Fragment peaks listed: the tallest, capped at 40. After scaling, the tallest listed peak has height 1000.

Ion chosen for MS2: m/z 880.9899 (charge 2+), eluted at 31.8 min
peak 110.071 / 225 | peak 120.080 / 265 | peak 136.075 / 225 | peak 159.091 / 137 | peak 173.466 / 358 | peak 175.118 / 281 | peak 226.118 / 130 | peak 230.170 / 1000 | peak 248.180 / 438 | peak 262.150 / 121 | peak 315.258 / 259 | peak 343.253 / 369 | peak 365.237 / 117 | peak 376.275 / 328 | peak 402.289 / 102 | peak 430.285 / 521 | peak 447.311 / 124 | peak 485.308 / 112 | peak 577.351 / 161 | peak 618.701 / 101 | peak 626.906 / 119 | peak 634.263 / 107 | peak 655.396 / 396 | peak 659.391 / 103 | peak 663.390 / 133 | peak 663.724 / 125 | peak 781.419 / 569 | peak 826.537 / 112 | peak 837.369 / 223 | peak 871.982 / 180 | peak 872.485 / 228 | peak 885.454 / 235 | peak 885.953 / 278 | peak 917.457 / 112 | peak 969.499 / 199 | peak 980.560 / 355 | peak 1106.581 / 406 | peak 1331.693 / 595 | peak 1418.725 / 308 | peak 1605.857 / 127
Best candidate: (tmt)-LSPQPLDFLTSASR
Match probability: 0.90
Close rivals: nothing close
PTMs: a TMT 6/10/11-plex tag on the N-terminus; Elemental formula: C76[13C]4H130N19[15N]O24; Mass error: -1.1 ppm; Intensity explained: 59%; Backbone bonds with an ion: 6 of 13; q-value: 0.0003; Residues the ladder does not order: P3-Q4, P5-D7, F8-A12
What each peak is: 230.17 intact tag | 1331.69 y12 | 781.42 y7 | 430.29 b2 | 1106.58 y10 | 655.40 b4 | 343.25 b1 | 980.56 b7 | 1418.73 y13 | 175.12 y1 | 120.08 imm F | 315.26 a1 | 872.49 precursor-H2O++ iso1 | 871.98 precursor-H2O++ | 226.12 int. PQ | 262.15 y2 | 402.29 a2

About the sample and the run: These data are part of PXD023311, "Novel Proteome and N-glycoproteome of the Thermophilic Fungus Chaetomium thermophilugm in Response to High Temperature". Derived from Thermochaetoides thermophila. The sample: strain: CGMCC 3.17990; material: mycelium; medium: CCM medium; time: 3 days growth; temperature: 30, 50 and 55 °C mixed in one TMT set; fraction: 6. Digestion protease: trypsin. Acquired on Q Exactive Plus with HCD.